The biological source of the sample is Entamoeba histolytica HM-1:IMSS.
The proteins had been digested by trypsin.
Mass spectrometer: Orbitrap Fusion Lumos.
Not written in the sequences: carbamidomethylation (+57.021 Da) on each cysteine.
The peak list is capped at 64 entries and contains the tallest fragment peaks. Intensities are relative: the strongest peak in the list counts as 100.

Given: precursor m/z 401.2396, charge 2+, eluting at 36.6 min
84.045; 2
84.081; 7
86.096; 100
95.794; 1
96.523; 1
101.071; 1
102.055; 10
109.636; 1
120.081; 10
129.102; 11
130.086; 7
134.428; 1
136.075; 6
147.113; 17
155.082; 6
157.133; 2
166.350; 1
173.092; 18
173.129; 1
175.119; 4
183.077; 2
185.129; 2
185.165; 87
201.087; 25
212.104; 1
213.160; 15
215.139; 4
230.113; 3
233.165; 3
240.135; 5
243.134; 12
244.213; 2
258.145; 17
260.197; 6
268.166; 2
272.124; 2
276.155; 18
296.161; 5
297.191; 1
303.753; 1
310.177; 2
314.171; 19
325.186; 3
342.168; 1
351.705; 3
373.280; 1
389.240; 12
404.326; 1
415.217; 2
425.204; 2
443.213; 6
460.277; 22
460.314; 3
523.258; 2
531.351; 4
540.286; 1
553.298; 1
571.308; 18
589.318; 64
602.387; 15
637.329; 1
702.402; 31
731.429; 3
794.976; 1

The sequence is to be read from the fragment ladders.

The precursor ion (m/z 401.2396, charge 2+) has a neutral mass of 800.465 Da.

Here is the y series, read from the C-terminus and starting from water plus a proton (19.018):
y1 147.113: +128.095 = K
y2 276.155: +129.042 = E
y3 389.240: +113.085 = L/I
y4 460.277: +71.037 = A
y5 589.318: +129.041 = E
y6 702.402: +113.084 = L/I
Delta mass, final y ion to intact peptide (MH+): 99.07 = V

Matched to VIEALEK, 800.464 Da calc. Caveat: nothing in these steps tells L from I.

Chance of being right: 99%
Interpreted peaks:
y1: 147.11
y2: 276.16
y3: 389.24
y4: 460.28
y5: 589.32
y6: 702.40
y6 2+: 351.71
b2: 213.16
y1-H2O: 129.10
y1-NH3: 130.09
y2-H2O: 258.15
y5-H2O: 571.31
a2: 185.17
internal AL-CO: 157.13
internal AL: 185.13
internal IE-CO: 215.14
internal IE: 243.13
internal IEA-H2O: 296.16
internal IEA: 314.17
internal EALE: 443.21
immonium E-H2O: 84.05
immonium K-NH3: 84.08
immonium L/I: 86.10
immonium E: 102.06
Probably mixed in: AEAASILK, charge 2, m/z 401.74; its peaks: b2 201.09, y2 260.20, b3 272.12, y3 373.28, y4 460.31, y5 531.35, y6 602.39, y7 731.43